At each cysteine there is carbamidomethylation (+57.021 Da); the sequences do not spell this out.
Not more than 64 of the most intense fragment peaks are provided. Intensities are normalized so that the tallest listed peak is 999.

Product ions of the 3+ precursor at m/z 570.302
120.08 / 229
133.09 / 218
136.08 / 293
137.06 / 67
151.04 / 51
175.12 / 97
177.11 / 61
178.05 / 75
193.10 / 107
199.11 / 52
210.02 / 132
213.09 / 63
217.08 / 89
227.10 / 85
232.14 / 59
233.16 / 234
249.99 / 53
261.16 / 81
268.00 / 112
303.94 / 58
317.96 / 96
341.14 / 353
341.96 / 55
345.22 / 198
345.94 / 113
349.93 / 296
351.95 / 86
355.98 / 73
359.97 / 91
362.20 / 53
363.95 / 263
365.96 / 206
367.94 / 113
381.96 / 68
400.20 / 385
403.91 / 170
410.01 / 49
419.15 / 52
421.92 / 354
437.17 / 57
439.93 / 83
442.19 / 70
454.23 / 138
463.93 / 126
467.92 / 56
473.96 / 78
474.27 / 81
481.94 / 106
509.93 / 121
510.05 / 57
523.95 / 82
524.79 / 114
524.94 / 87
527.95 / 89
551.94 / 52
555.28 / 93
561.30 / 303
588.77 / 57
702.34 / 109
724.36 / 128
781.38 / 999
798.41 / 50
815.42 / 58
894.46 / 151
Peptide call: FITPENLIGYSEIGR (firm, 99%)
Modifications: none; Formula: C78H121N19O24; Calculated mass: 1707.8832 Da; Protein: Vesicle-fusing ATPase (PF3D7_0303000, O77313); Location: 599-613; Organism: Plasmodium falciparum; Observed mass: 1707.884 Da; Order taken from the database: F1-I2, P4-N6
Interpreted peaks:
- 120.08: imm F
- 136.08: imm Y
- 175.12: y1
- 232.14: y2
- 233.16: a2
- 261.16: b2
- 341.14: internal PEN
- 345.22: y3
- 362.20: b3
- 437.17: internal GYSE
- 442.19: internal TPEN
- 454.23: internal PENL
- 474.27: y4
- 561.30: y5
- 702.34: b6
- 724.36: y6
- 781.38: y7
- 798.41: b7-17
- 815.42: b7
- 894.46: y8

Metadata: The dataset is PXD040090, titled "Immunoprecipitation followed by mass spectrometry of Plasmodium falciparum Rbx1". Species of origin: Plasmodium falciparum 3D7. Sample conditions: treatment: Myc-Trap immunoprecipitation; extract: anti-Myc immunoprecipitate eluate. The protein sample was treated with trypsin for digestion. Mass spectrometer Q Exactive HF, fragmentation HCD.